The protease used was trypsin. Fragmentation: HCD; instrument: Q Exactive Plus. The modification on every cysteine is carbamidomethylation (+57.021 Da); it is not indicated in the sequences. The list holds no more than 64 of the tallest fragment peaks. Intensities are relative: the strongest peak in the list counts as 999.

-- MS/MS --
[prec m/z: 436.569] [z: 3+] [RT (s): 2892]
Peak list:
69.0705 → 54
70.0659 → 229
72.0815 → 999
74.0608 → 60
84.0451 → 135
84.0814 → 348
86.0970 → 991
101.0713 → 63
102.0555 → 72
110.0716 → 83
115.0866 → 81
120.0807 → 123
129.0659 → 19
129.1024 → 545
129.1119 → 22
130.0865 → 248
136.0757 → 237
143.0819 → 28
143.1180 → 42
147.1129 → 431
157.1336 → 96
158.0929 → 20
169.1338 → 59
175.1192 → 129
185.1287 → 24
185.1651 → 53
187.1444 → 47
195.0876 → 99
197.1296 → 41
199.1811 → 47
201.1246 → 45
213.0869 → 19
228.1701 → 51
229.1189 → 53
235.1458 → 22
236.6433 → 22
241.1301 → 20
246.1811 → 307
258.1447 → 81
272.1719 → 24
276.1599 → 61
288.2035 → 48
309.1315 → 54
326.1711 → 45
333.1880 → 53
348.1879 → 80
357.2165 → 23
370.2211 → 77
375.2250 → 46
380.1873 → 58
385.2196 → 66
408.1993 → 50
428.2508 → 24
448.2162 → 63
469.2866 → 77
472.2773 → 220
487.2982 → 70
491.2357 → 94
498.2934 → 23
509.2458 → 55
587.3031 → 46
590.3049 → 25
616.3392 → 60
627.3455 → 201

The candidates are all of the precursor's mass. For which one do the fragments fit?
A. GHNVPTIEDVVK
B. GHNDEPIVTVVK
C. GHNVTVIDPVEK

Pick C, GHNVTVIDPVEK.

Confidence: 0.99
Peak identities: {"70.0659": "imm. P", "72.0815": "imm. V", "74.0608": "y1++", "84.0451": "imm. E-H2O", "84.0814": "imm. K-NH3", "86.0970": "imm. L/I", "102.0555": "imm. E", "110.0716": "imm. H", "129.1024": "y1-H2O", "130.0865": "y1-NH3", "147.1129": "y1", "169.1338": "internal PV-CO", "195.0876": "b2", "197.1296": "internal PV", "201.1246": "internal VT", "213.0869": "internal DP", "229.1189": "internal ID", "236.6433": "y4++", "258.1447": "y2-H2O", "276.1599": "y2", "309.1315": "b3", "326.1711": "internal IDP", "357.2165": "y3-H2O", "375.2250": "y3", "408.1993": "b4", "472.2773": "y4", "491.2357": "b5-H2O", "509.2458": "b5", "587.3031": "y5", "590.3049": "b6-H2O"}